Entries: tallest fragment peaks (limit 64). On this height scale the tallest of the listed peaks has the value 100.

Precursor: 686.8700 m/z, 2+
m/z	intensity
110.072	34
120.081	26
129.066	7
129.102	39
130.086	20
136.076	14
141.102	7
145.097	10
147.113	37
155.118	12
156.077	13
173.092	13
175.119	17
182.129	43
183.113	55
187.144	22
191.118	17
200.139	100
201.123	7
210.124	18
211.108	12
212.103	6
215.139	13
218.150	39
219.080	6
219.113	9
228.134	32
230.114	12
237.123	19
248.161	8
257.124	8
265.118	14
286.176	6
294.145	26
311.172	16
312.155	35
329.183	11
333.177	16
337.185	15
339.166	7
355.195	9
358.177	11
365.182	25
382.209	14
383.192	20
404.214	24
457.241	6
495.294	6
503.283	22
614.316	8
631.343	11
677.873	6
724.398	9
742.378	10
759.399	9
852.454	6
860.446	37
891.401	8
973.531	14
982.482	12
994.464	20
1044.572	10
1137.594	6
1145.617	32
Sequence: QVTALTQQVADAK - fairly high, 90%
Modifications: none
Precursor error: -7.5 ppm
Matched intensity: 62%
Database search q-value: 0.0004
Neutral mass: 1371.725 Da
Residues the ladder does not order: Q1-V2
Fragment assignments:
110.072	34	?
120.081	26	?
129.066	7	?
129.102	39	y1-H2O+
130.086	20	y1-NH3+
136.076	14	?
141.102	7	?
145.097	10	int(TA-CO)
147.113	37	y1+
155.118	12	?
156.077	13	?
173.092	13	int(TA)
175.119	17	?
182.129	43	?
183.113	55	?
187.144	22	int(LT-CO)
191.118	17	?
200.139	100	a2+
201.123	7	y2-NH3+
210.124	18	b2-H2O+
211.108	12	b2-NH3+
212.103	6	int(TQ-H2O)
215.139	13	int(LT)
218.150	39	y2+
219.080	6	?
219.113	9	?
228.134	32	b2+
230.114	12	int(TQ)
237.123	19	?
248.161	8	?
257.124	8	int(QQ)
265.118	14	?
286.176	6	int(TAL)
294.145	26	?
311.172	16	b3-H2O+
312.155	35	b3-NH3+
329.183	11	b3+
333.177	16	y3+
337.185	15	?
339.166	7	?
355.195	9	?
358.177	11	?
365.182	25	?
382.209	14	b4-H2O+
383.192	20	b4-NH3+
404.214	24	y4+
457.241	6	int(TQQV)
495.294	6	b5-H2O+
503.283	22	y5+
614.316	8	y6-NH3+
631.343	11	y6+
677.873	6	prec-H2O++
724.398	9	b7-H2O+
742.378	10	y7-NH3+
759.399	9	y7+
852.454	6	b8-H2O+
860.446	37	y8+
891.401	8	?
973.531	14	y9+
982.482	12	?
994.464	20	?
1044.572	10	y10+
1137.594	6	b11-H2O+
1145.617	32	y11+

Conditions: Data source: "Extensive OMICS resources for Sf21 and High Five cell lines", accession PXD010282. Organisms in this study: Spodoptera frugiperda and Trichoplusia ni. Proteolytic enzyme: trypsin. The peak lists were processed by MaxQuant, which moves fragments of known charge to their 1+ m/z.